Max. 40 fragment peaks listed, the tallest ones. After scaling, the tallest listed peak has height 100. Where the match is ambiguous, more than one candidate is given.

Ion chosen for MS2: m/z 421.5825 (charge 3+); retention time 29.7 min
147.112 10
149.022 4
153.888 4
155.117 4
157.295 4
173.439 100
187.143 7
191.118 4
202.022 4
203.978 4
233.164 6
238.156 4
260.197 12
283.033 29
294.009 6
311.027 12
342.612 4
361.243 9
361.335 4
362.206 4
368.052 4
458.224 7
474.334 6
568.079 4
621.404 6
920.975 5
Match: KAEELAFITIK - almost certain, 99%
Chemical formula: C59H99N13O17; Calculated monoisotopic mass: 1261.7282 Da; Precursor mass error: -2.0 ppm; Share of listed intensity explained: 18%; Cleavages seen: 6 of 10; Protein: Tetratricopeptide repeat protein (CD630_07140, Q189R1); Residues the ladder does not order: K1-E4, L5-A6
Annotation: y1 147.112, y2 260.197, y3 361.243, b4 458.224, y4 474.334, y5 621.404

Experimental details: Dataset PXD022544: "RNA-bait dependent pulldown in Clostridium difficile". The sample material stems from Clostridioides difficile 630. The sample: strain: 630; material: cell lysate; extract: RNA-bait pull-down eluate (streptavidin beads). The digestion used trypsin. Fragmentation by HCD; spectra measured on Orbitrap Fusion.